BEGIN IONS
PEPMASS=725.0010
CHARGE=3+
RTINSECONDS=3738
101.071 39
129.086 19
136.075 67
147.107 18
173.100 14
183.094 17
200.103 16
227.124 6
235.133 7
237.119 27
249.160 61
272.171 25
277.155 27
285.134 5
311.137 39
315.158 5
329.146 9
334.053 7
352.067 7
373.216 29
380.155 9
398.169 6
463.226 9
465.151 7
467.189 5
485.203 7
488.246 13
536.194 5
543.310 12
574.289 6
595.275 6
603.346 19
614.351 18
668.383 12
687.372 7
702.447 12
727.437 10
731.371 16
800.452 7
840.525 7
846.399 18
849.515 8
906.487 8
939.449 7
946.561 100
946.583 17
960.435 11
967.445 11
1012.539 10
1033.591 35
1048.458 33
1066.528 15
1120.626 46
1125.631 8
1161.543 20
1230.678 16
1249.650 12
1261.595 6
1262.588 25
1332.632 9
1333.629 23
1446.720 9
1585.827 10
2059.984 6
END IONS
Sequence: LYVDSC[Methylthio]IATLSDN[Deamidated]KDSEPR
P(correct): 0.99
Other possibilities: none
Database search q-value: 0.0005
Observed mass: 2171.981 Da
Residues whose order the peaks leave open: L1-Y2, V3-C6, S11-D12, K14-D15, S16-E17, P18-R19
Annotation: imm Y (136.075), a2 (249.160), y2 (272.171), b2 (277.155), internal-DSC[Methylthio]-H2O (334.053), internal-DSC[Methylthio] (352.067), internal-DSC[Methylthio]I (465.151), y4 (488.246), y6 (731.371), y7 (846.399), y9 (1048.458), y10 (1161.543), y11 (1262.588), y12 (1333.629), y13 (1446.720)

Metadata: Sample source (organism): Acipenser baerii. Enzyme used for proteolysis: trypsin. MS/MS acquired on Orbitrap Exploris 480.